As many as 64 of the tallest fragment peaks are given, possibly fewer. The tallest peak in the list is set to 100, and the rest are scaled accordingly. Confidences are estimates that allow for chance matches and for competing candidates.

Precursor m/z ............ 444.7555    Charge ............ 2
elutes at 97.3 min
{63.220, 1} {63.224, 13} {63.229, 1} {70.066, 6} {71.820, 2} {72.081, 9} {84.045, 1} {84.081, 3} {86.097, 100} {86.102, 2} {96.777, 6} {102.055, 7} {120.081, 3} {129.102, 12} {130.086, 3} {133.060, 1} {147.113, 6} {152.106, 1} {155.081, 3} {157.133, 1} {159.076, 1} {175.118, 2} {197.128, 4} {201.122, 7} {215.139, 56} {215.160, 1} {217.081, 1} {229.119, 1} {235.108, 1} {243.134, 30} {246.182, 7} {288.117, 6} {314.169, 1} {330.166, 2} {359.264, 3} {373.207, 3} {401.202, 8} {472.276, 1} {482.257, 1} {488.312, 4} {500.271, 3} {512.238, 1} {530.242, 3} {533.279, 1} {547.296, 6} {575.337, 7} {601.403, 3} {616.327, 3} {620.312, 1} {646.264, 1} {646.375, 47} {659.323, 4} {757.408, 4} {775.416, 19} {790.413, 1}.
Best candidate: LEASELVK
Assignment confidence: confident
Also possible: none in contention
Formula: C39H69N9O14; Calculated monoisotopic mass: 887.4964 Da; Bonds covered: 7 of 7; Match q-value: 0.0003; Termini: one end was not made by the enzyme; Order taken from the database: none
Fragment assignments:
{63.220, 1}[n/a] {63.224, 13}[n/a] {63.229, 1}[n/a] {70.066, 6}[n/a] {71.820, 2}[n/a] {72.081, 9}[immonium V] {84.045, 1}[immonium E-H2O] {84.081, 3}[immonium K-NH3] {86.097, 100}[immonium L/I] {86.102, 2}[n/a] {96.777, 6}[n/a] {102.055, 7}[immonium E] {120.081, 3}[n/a] {129.102, 12}[y1-H2O] {130.086, 3}[y1-NH3] {133.060, 1}[n/a] {147.113, 6}[y1] {152.106, 1}[n/a] {155.081, 3}[n/a] {157.133, 1}[n/a] {159.076, 1}[int. AS] {175.118, 2}[n/a] {197.128, 4}[n/a] {201.122, 7}[n/a] {215.139, 56}[a2] {215.160, 1}[n/a] {217.081, 1}[int. SE] {229.119, 1}[n/a] {235.108, 1}[n/a] {243.134, 30}[b2] {246.182, 7}[y2] {288.117, 6}[int. EAS] {314.169, 1}[b3] {330.166, 2}[int. SEL] {359.264, 3}[y3] {373.207, 3}[a4] {401.202, 8}[b4] {472.276, 1}[n/a] {482.257, 1}[n/a] {488.312, 4}[y4] {500.271, 3}[n/a] {512.238, 1}[b5-H2O] {530.242, 3}[b5] {533.279, 1}[n/a] {547.296, 6}[n/a] {575.337, 7}[y5] {601.403, 3}[n/a] {616.327, 3}[n/a] {620.312, 1}[n/a] {646.264, 1}[n/a] {646.375, 47}[y6] {659.323, 4}[n/a] {757.408, 4}[y7-H2O] {775.416, 19}[y7] {790.413, 1}[n/a].

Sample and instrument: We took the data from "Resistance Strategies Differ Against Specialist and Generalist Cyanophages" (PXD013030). Recorded for this sample: organism: Synechococcus; treatment: cyanophage infection. The digest was prepared with trypsin. MS/MS on Q Exactive, fragmentation by HCD.